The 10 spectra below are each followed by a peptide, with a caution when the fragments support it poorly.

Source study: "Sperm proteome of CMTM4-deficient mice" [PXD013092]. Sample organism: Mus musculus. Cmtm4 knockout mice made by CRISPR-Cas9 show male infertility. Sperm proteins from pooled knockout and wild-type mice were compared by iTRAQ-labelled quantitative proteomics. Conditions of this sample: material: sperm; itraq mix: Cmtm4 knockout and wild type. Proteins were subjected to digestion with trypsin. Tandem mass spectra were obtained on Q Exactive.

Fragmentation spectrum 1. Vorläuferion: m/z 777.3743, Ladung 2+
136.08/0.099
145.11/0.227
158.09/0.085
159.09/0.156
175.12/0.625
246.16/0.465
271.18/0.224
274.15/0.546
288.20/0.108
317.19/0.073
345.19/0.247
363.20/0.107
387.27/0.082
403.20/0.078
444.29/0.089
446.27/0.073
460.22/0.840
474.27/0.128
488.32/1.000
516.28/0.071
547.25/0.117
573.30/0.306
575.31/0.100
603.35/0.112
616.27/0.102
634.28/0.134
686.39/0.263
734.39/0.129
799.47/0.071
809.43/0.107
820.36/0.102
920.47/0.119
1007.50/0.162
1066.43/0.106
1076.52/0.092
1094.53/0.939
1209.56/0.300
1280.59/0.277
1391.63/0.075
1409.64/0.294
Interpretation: unidentified
Neutral mass: 1552.734 Da

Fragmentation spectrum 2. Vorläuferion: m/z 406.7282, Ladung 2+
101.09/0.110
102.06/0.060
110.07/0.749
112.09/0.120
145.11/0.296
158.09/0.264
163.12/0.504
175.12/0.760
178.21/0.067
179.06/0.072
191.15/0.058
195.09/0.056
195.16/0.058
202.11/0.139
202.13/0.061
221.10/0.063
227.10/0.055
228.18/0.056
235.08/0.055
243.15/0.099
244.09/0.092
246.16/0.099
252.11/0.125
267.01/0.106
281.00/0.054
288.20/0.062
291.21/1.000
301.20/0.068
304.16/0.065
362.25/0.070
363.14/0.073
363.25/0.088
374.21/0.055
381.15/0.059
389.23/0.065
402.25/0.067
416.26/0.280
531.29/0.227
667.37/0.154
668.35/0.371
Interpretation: no confident match
Neutral mass: 811.442 Da

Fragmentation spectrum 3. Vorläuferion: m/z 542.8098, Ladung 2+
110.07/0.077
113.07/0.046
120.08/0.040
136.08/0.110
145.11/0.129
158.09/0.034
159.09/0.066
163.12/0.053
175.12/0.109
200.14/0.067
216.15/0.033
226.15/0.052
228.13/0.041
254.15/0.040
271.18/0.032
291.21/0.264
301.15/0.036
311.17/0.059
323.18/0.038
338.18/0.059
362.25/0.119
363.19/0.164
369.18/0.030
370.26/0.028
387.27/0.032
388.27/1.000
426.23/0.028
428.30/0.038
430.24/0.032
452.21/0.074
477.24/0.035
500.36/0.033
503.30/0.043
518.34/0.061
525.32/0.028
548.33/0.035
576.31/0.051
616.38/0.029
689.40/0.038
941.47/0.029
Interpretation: unassigned
Neutral mass: 1083.605 Da

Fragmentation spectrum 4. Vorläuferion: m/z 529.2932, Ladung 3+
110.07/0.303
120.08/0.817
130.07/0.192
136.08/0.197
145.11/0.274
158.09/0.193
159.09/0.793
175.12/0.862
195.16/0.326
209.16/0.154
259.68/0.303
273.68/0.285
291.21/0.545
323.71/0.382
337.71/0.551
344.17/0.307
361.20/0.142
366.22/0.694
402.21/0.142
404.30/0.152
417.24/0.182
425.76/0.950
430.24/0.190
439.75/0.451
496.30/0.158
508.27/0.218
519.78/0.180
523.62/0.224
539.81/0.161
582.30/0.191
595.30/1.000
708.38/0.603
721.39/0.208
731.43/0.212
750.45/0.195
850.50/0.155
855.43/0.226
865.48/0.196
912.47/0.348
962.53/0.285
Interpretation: no confident match
Neutral mass: 1584.858 Da

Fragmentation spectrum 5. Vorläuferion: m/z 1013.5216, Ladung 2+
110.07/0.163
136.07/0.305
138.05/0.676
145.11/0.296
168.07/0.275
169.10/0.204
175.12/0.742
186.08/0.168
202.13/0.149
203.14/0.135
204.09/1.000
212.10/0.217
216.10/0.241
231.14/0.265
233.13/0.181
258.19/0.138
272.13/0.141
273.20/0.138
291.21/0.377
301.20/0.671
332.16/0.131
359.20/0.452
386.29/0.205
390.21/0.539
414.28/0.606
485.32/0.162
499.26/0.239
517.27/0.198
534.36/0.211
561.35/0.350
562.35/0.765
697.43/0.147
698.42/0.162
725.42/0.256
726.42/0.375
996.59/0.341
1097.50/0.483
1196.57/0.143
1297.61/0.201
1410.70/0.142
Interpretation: [+144.1021]-VGDTVLGMATQC[+57.0215]VQMK[+144.1021]
Reliability: likely, 70%
Other contenders: another sequence or form (long shot, 30%)
Neutral mass: 2025.029 Da
What each peak is: 301.20 (b2); 291.21 (y1); 145.11 (cleaved tag); 499.26 (b4-H2O); 1297.61 (y10); 517.27 (b4); 1410.70 (y11); 273.20 (a2)

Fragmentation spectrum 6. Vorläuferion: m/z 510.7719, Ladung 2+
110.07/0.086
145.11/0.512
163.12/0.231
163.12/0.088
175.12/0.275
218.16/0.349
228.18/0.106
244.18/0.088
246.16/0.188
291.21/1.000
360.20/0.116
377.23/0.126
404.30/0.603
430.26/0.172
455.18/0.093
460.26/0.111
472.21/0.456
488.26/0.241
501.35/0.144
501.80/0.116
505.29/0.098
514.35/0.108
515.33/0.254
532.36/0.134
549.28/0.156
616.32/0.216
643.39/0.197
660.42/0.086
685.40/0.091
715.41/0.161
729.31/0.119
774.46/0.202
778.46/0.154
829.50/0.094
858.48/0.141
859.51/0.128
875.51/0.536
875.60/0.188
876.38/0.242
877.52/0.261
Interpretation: unassigned
Neutral mass: 1019.529 Da

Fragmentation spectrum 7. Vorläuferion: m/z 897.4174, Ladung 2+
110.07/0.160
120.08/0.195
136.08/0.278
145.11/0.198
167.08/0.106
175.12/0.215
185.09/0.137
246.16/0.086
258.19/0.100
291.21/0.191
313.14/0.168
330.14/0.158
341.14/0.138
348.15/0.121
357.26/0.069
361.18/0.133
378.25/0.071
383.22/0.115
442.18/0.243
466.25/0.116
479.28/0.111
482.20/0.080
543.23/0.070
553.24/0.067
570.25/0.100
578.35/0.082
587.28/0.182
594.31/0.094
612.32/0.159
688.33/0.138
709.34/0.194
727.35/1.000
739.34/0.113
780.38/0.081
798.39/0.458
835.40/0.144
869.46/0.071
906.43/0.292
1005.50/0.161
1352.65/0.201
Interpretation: unknown
Neutral mass: 1792.820 Da

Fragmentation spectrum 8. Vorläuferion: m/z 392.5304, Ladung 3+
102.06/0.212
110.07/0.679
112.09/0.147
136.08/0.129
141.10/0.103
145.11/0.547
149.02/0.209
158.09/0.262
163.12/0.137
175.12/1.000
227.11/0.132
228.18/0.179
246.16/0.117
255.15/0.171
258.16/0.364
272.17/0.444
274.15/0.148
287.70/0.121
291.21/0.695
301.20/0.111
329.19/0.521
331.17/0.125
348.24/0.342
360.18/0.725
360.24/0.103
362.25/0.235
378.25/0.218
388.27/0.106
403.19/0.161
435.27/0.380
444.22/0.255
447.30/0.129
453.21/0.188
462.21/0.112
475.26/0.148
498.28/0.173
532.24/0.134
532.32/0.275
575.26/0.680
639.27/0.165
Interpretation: no reliable match
Neutral mass: 1174.569 Da

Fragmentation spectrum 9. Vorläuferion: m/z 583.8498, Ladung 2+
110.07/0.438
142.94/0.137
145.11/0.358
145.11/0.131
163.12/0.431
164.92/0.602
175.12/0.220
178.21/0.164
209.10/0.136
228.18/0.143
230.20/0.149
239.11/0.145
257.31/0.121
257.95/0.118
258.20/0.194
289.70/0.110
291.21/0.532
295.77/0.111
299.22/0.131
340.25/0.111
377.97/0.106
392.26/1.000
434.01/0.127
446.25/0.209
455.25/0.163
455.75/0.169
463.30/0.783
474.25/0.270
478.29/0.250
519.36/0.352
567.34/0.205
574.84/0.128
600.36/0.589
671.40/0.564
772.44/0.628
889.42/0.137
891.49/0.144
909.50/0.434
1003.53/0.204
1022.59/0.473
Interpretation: unassigned
Neutral mass: 1165.685 Da

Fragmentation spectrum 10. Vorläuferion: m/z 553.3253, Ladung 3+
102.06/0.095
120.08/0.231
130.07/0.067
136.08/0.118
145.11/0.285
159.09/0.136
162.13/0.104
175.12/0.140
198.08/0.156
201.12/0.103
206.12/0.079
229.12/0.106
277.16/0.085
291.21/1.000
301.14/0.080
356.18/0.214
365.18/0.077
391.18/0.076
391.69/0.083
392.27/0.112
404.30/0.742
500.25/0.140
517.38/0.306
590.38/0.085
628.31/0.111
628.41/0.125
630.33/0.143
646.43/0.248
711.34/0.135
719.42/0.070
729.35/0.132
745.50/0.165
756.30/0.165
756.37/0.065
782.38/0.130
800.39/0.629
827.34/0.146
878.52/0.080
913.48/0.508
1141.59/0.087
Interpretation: not identified
Neutral mass: 1656.954 Da